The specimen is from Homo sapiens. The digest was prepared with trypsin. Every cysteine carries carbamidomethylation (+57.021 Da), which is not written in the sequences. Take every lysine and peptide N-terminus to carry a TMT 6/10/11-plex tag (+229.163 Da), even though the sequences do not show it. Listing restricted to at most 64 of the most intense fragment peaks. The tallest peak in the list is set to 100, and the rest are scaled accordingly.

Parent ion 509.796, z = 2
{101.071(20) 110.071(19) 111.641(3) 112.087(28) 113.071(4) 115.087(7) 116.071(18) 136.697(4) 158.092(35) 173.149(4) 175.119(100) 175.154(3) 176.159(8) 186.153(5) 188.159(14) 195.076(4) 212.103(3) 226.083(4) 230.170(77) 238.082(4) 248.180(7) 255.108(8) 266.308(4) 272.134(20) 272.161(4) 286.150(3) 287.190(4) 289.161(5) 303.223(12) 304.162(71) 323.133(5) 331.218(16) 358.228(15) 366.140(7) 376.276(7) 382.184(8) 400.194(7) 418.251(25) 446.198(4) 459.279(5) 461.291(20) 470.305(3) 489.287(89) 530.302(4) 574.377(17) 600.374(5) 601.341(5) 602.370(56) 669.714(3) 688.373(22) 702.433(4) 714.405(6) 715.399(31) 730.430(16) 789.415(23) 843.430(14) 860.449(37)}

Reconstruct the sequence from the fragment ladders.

From precursor m/z 509.796 and charge 2+, the neutral mass comes to 1017.577 Da.

y ladder, read from the C-terminal end, beginning with water plus a proton (19.018):
y1 175.119: +156.101 = R
y2 289.161: +114.042 = N
y4 530.302: +241.141 = a gap that fits L/I + Q (order open)
y5 601.341: +71.039 = A
y6 688.373: +87.032 = S
Remainder from the last y ion to MH+: 330.21 = T with the terminal +229.16

Reading the b ions from the N-terminus, with a proton (1.007) as the start:
b1 331.218: +330.211 = T with the terminal +229.16
b2 418.251: +87.033 = S
b3 489.287: +71.036 = A
b4 602.370: +113.083 = L/I
b5 730.430: +128.060 = Q
From the last b ion to the whole peptide (MH+, less water): 270.14 = a gap that fits N + R (order open)

The match is the peptide TSAIQNR. Its calculated mass is 1017.577 Da. Note that the steps do not separate L from I.

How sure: almost certain
Ion assignments: y1 at 175.119, b3 at 489.287, tag ion at 230.170, b4 at 602.370, y1-NH3 at 158.092, R-NH3 immonium at 112.087, b2 at 418.251, y6 at 688.373, Q immonium at 101.071, y2-NH3 at 272.134, a3 at 461.291, a4 at 574.377, b1 at 331.218, b5 at 730.430, a1 at 303.223, y3-NH3 at 400.194, y5 at 601.341, y2 at 289.161, a5 at 702.433, int SAI at 272.161, y4 at 530.302